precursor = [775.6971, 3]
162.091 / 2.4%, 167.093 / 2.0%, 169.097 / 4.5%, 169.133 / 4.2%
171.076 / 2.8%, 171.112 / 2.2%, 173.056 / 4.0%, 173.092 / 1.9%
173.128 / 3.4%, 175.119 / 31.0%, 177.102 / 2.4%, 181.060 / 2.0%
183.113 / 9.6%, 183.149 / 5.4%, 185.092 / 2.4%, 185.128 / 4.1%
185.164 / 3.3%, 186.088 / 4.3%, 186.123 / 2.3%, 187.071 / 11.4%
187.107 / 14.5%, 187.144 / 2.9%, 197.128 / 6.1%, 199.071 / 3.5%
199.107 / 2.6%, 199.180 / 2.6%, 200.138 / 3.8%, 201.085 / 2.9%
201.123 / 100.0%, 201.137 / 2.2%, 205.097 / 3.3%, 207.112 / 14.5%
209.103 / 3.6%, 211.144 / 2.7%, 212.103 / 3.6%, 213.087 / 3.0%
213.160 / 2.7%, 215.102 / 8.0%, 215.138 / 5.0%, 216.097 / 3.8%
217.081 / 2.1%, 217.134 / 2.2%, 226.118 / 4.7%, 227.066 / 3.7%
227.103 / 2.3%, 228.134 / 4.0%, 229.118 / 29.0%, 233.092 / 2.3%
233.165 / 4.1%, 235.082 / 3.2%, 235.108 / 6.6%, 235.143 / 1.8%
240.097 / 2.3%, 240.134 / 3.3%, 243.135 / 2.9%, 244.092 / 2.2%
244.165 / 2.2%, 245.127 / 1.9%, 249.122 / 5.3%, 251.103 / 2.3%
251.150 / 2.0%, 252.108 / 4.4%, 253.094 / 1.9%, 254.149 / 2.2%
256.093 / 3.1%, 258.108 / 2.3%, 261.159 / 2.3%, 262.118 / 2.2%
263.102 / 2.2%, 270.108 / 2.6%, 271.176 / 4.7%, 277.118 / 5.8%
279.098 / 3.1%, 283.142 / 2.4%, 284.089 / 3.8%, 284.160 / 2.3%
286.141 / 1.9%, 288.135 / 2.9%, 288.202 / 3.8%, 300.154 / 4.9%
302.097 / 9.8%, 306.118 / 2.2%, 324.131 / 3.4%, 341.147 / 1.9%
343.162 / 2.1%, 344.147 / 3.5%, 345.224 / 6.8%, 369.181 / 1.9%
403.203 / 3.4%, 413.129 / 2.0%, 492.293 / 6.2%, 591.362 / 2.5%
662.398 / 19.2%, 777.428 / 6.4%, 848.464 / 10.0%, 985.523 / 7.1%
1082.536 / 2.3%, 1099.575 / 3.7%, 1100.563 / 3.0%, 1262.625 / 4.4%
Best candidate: DIASFEDGEVYNHADAVGFIR
Chance of being right: 0.99
Other contenders: none found
Modifications: none
Molecular formula: C103H149N27O35
Calculated monoisotopic mass: 2324.0709 Da
Precursor mass error: -0.6 ppm
Backbone bonds with an ion: 12 of 20
Measured neutral mass: 2324.069 Da
Order not fixed by the main ion series: D1-I2, S4-V10, G18-F19
Fragment ions: 171.112 int. AV; 173.056 int. DG; 175.119 y1; 177.102 int. GF-CO; 185.128 int. IA; 187.071 int. GE; 201.123 a2; 205.097 int. GF; 207.112 int. SF-CO; 209.103 int. HA; 228.134 int. AVG; 229.118 b2; 233.165 int. FI-CO; 235.108 int. SF; 249.122 int. FE-CO; 252.108 int. NH; 258.108 int. ADA; 261.159 int. FI; 271.176 y2-NH3; 277.118 int. FE; 284.089 int. EDG-H2O; 286.141 int. GEV; 288.202 y2; 300.154 b3; 302.097 int. EDG; 324.131 int. HAD; 343.162 int. DAVG; 369.181 b4-H2O; 492.293 y4; 591.362 y5; 662.398 y6; 777.428 y7; 848.464 y8; 985.523 y9; 1082.536 y10-NH3; 1099.575 y10; 1262.625 y11

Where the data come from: The proteins underwent trypsin digestion. The method of fragmentation was HCD.